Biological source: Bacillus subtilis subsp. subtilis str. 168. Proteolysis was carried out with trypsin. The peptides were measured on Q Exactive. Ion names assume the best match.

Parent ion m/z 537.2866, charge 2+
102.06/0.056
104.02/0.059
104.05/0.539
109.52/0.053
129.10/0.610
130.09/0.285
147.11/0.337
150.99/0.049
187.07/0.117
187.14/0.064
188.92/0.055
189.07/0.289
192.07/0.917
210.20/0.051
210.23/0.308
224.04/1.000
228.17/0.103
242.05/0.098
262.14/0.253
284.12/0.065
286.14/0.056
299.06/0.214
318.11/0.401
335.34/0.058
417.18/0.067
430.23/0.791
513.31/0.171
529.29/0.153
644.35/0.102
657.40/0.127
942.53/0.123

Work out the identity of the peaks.
ion	m/z
y1	147.11
y2	262.14
y4	430.23
y5	529.29
y6	657.40
y9	942.53
b2	189.07
b3	318.11
b4	417.18
b6	644.35
y1-H2O	129.10
y1-NH3	130.09
int GE	187.07
int VK	228.17
int PAD	284.12
E immonium	102.06
M immonium	104.05

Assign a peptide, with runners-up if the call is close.
MGEVKVPADK
Match probability: 99%